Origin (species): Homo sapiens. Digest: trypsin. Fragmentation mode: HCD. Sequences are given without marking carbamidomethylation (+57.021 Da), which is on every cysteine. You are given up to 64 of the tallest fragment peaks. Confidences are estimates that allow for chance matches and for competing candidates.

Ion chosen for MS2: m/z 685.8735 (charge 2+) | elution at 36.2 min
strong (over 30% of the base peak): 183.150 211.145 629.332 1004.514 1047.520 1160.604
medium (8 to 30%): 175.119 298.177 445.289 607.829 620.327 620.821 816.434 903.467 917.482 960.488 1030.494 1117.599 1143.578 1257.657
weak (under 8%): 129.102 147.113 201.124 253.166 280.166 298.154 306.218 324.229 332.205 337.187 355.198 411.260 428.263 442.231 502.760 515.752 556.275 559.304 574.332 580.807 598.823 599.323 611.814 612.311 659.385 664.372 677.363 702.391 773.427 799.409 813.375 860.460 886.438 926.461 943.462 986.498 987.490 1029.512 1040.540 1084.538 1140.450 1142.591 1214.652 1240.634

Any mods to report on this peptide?
Yes, namely citrullination on R11.

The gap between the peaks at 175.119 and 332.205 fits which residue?
That is a gap of 157.086, so it matches arginine (R) with citrullination (residue mass 157.085).

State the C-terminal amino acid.
R, that is, arginine.

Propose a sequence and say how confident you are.
IPLSGSNQEIR(cit)R (0.95)

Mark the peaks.
175.12,y(1)+
183.15,a(2)+
201.12,int(LS)
211.15,b(2)+
280.17,int(PLS-H2O)
298.18,int(PLS)
306.22,b(3)-H2O+
324.23,b(3)+
332.21,y(2)+
355.20,int(PLSG)
411.26,b(4)+
428.26,y(3)-NH3+
442.23,int(PLSGS)
445.29,y(3)+
515.75,y(9)-NH3++
556.28,int(PLSGSN)
574.33,y(4)+
580.81,y(10)++
598.82,b(11)++
599.32,b(11)++ 13C
620.33,y(11)-H2O++
620.82,y(11)-NH3++
629.33,y(11)++
677.36,precursor-NH3++
702.39,y(5)+
799.41,y(6)-NH3+
816.43,y(6)+
886.44,y(7)-NH3+
903.47,y(7)+
926.46,b(9)+
943.46,y(8)-NH3+
960.49,y(8)+
1029.51,y(9)-H2O+
1030.49,y(9)-NH3+
1047.52,y(9)+
1142.59,y(10)-H2O+
1143.58,y(10)-NH3+
1160.60,y(10)+
1240.63,y(11)-NH3+
1257.66,y(11)+

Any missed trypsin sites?
No, none.

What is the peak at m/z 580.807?
What appears at m/z 580.807 is y(10)++, namely the last 10 residues (LSGSNQEIRR), charge 2+.

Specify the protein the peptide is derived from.
Ermin (ERMN, Q8TAM6), residues 118 to 129.